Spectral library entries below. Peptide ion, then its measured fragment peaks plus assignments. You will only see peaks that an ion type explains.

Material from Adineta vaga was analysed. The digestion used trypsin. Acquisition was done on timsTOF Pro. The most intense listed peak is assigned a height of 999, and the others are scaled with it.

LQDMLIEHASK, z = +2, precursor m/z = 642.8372
242.149 60 b2
357.179 298 b3
375.131 70 internal-QDM
442.240 300 y4
471.193 126 b4-NH3
488.216 111 b4
490.747 64 b8(2+)
553.273 133 y5-H2O
560.776 116 b10-H2O(2+)
571.284 418 y5
577.290 278 y10-H2O(2+)
586.291 208 y10(2+)
601.302 75 b5
634.328 65 precursor-NH3(2+)
666.357 70 y6-H2O
684.370 750 y6
797.452 491 y7
928.490 346 y8
1043.514 999 y9
1171.585 74 y10
1172.582 86 y10 iso1
How sure: 0.99

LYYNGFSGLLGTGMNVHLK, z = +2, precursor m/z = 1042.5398
277.154 87 b2
335.135 165 internal-YNG
397.255 273 y3
440.224 140 b3
496.331 149 y4
610.373 84 y5
654.858 80 y13-H2O(2+)
798.433 437 y7
822.928 119 y16(2+)
899.479 151 y8
902.407 104 b8
904.467 197 y17(2+)
956.494 999 y9
997.495 91 b9-H2O
1033.534 173 precursor-H2O(2+)
1034.023 551 precursor-NH3(2+)
1069.588 316 y10
1128.571 92 b10
1239.684 79 y12
1326.708 195 y13
How sure: 0.99

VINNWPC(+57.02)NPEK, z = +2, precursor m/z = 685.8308
229.095 14 internal-NN
309.195 22 b3-H2O
327.205 45 b3
373.209 98 y3
413.250 24 a4
415.173 72 internal-NNW
424.219 29 b4-NH3
441.248 64 b4
470.226 20 y4-NH3
487.249 67 y4
571.243 17 y9-NH3(2+)
598.232 33 internal-PC(+57.02)NPE
599.332 105 a5
610.301 59 b5-NH3
627.327 113 b5
647.282 58 y5
677.320 87 precursor-NH3(2+)
727.312 42 y6-NH3
744.337 999 y6
913.389 30 y7-NH3
930.414 152 y7
998.451 13 b8
1044.461 93 y8
1141.473 46 y9-NH3
1158.500 147 y9
How sure: 0.99

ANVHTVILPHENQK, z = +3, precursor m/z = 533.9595
235.118 79 internal-PH
258.144 64 y2-NH3
314.208 90 internal-TVI
376.687 298 y6(2+)
439.241 64 y11(3+)
478.203 151 internal-PHEN
505.252 153 b5-H2O
518.259 287 y4
541.811 141 b10(2+)
589.833 121 y10(2+)
604.321 410 b6-H2O
606.263 115 internal-PHENQ
622.333 490 b6
649.356 239 y11-H2O(2+)
655.317 563 y5
658.361 155 y11(2+)
707.417 79 a7
735.418 323 b7
752.371 999 y6
848.499 129 b8
1077.611 112 y9
How sure: 0.99